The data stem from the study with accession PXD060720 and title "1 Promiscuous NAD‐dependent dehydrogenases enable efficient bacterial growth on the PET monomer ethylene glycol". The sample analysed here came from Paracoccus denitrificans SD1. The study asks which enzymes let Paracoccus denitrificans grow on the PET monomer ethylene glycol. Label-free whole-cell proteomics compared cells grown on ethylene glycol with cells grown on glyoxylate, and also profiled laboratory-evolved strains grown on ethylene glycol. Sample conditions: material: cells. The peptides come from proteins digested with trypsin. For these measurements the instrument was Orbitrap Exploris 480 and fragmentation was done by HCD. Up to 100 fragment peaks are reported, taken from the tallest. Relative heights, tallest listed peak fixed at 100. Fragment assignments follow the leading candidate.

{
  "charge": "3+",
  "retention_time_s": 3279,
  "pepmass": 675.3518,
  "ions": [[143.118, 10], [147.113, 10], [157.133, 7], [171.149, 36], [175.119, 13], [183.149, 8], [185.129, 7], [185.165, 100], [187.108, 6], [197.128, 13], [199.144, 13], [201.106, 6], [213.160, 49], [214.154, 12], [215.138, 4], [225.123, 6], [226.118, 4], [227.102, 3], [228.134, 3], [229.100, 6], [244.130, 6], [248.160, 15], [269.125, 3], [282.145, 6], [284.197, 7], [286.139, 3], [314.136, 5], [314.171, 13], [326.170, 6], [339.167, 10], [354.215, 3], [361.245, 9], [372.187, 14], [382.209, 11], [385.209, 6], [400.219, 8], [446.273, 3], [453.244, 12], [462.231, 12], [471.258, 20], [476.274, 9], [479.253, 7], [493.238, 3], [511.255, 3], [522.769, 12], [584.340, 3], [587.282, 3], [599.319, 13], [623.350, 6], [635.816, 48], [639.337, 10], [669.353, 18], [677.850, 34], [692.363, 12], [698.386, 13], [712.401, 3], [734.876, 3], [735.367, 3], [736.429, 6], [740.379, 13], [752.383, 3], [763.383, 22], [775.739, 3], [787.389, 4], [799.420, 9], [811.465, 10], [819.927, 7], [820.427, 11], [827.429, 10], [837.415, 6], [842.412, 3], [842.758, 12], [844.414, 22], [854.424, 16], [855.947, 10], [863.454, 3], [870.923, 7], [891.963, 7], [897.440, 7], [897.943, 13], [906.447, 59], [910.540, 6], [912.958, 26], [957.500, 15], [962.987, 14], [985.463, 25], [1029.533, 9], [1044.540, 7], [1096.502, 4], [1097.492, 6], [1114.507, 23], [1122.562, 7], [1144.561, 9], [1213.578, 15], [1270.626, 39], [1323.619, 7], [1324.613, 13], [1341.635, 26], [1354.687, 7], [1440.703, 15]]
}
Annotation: 147.113: y(1) +K | 248.160: y(2) +T | 361.245: y(3) +L | 476.274: y(4) +D | 639.337: y(5) +Y | 740.379: y(6) +T | 854.424: y(7) +N | 985.463: y(8) +M | 493.238: y(8)++ | 1114.507: y(9) +E | 1213.578: y(10) +V | 1341.635: y(11) +Q | 1440.703: y(12) +V | 842.412: y(14)++ +DK | 870.923: y(15)++ +G | 906.447: y(16)++ +A | 962.987: y(17)++ +L | 213.160: b(2) +VL | 284.197: b(3) +A | 584.340: b(6) +GDK | 811.465: b(8) +VQ | 910.540: b(9) +V | 1096.502: y(9)-H2O | 1097.492: y(9)-NH3 | 1323.619: y(11)-H2O | 1324.613: y(11)-NH3 | 897.440: y(16)-H2O++ | 185.165: a(2) | 669.353: precursor-H2O+++ | 157.133: int LA-CO | 185.129: int LA | 197.128: int LT-H2O | 215.138: int LT | 228.134: int VQ | 244.130: int DK | 372.187: int AGDK | 400.219: int GDKV | 471.258: int DKVQ | 897.943: y(16)-H2O++ M+1
Possible sequences:
1) VLAGDKVQVEMNTYDLTK, secure, 99%
Mods: none; Precursor mass error: +2.0 ppm; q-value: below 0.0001; Order not shown by the fragments: D5-K6